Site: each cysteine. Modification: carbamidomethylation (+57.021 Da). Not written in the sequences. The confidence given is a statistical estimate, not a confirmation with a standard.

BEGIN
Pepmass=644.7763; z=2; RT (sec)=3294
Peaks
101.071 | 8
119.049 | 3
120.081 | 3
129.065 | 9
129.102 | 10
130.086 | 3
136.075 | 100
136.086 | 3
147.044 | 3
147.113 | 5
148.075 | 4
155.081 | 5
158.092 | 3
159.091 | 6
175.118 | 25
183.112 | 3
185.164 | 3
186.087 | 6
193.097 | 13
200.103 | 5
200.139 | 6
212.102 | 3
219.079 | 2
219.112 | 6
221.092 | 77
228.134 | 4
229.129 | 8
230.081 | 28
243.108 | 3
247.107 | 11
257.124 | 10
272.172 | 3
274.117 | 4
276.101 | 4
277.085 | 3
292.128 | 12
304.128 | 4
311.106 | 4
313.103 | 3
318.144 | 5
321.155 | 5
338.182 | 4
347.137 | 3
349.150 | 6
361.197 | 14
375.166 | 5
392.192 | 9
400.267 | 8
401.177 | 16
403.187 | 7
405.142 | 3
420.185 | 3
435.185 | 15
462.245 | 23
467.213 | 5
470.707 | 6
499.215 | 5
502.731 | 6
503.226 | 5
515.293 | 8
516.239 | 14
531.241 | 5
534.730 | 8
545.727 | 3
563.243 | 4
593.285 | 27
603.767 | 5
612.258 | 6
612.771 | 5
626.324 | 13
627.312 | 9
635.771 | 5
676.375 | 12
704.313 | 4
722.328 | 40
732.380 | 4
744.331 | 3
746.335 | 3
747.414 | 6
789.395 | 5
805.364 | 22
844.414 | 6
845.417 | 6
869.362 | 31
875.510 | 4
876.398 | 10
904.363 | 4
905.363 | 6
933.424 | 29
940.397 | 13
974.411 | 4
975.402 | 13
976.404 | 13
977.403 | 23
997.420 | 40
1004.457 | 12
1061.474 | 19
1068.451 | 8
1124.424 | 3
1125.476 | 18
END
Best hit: YGAGAM(+15.99)EMTWR (confident, 99%)
Modifications: oxidation on M6 | Chemical formula: C55H81N15O17S2 | Theoretical neutral mass: 1287.5376 Da | Mass error: +0.3 ppm | Share of listed intensity explained: 68% | Cleavages seen: 10 of 10 | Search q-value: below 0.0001 | Protein: NADP-dependent oxidoreductase domain-containing protein (AXG93_4905s1160, A0A176VKX2)
Ions assigned:
int. GA-CO: 101.071
int. GA: 129.065
Imm-Y: 136.075
y1-NH3: 158.092
Imm-W: 159.091
y1: 175.118
int. GAG: 186.087
a2: 193.097
int. AGA: 200.103
int. AM(+15.99): 219.079
b2: 221.092
int. GAGA: 257.124
b3-H2O: 274.117
int. GAM(+15.99): 276.101
int. M(+15.99)E: 277.085
b3: 292.128
a4: 321.155
int. AGAM(+15.99): 347.137
b4: 349.150
y2: 361.197
a5: 392.192
y6-CH4SO++: 403.187
int. GAM(+15.99)E: 405.142
b5: 420.185
y6++: 435.185
y3: 462.245
y8-CH4SO++: 467.213
y7++: 470.707
y8++: 499.215
y9-CH4SO++: 502.731
b6-CH4SO: 503.226
y10-CH4SO++: 531.241
y9++: 534.730
y10++: 563.243
y4: 593.285
precursor-CH4SO++: 612.771
precursor-H2O++: 635.771
y5-H2O: 704.313
y5: 722.328
y6-CH4SO: 805.364
y6: 869.362
y7-CH4SO: 876.398
y8-CH4SO: 933.424
y7: 940.397
y8: 997.420
y9-CH4SO: 1004.457
y10-CH4SO: 1061.474
y9: 1068.451
y10: 1125.476

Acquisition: The analysed material came from Marchantia polymorpha. Experimental condition: run type: fraction series; material: thallus with rhizoids; pooled conditions: Tak-1, Tak-2, Mpfer-1, Mpmri-1; extract: strong cation exchange fractionation; fraction: SCX fraction 8. Peptides were generated by digestion with trypsin. Mass spectrometer: Q Exactive Plus. Fragmentation method: HCD.